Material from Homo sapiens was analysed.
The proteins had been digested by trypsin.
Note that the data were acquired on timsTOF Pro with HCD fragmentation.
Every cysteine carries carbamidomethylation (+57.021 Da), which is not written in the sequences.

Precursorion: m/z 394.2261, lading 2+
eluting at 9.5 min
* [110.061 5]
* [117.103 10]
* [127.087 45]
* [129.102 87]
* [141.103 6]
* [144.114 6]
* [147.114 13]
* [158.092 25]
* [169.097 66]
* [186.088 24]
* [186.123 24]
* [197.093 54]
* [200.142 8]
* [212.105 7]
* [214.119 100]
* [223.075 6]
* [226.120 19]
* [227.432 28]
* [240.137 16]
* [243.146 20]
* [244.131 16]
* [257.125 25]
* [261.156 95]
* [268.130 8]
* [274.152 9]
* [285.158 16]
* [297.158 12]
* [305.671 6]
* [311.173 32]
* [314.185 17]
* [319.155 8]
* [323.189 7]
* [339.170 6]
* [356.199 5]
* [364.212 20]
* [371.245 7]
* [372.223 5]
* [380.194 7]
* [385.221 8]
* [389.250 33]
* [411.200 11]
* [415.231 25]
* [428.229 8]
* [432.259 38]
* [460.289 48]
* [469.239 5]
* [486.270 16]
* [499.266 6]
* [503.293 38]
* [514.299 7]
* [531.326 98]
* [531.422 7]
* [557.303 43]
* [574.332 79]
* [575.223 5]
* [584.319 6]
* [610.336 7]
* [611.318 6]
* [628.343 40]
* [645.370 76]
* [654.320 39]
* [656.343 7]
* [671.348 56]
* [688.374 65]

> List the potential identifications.
1. VNAAK(+43.01)NK: strong

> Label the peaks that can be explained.
147.11 (y1); 261.16 (y2); 432.26 (y3); 503.29 (y4); 574.33 (y5); 688.37 (y6); 214.12 (b2); 285.16 (b3); 356.20 (b4); 129.10 (y1-H2O); 243.15 (y2-H2O); 244.13 (y2-NH3); 415.23 (y3-NH3); 486.27 (y4-NH3); 557.30 (y5-NH3); 671.35 (y6-NH3); 197.09 (b2-NH3); 268.13 (b3-NH3); 339.17 (b4-NH3); 186.12 (a2); 385.22 (parent-H2O²⁺); 158.09 (NA-CO internal); 186.09 (NA internal); 257.13 (NAA internal); 314.19 (AAK(+43.01) internal); 428.23 (NAAK(+43.01) internal)

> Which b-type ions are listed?
b2, b3 and b4.

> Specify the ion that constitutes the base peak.
The m/z 214.119 peak is b2, meaning the first 2 residues (VN), charge 1+.

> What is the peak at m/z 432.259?
m/z 432.259 corresponds to y3, i.e. the last 3 residues (KNK), charge 1+.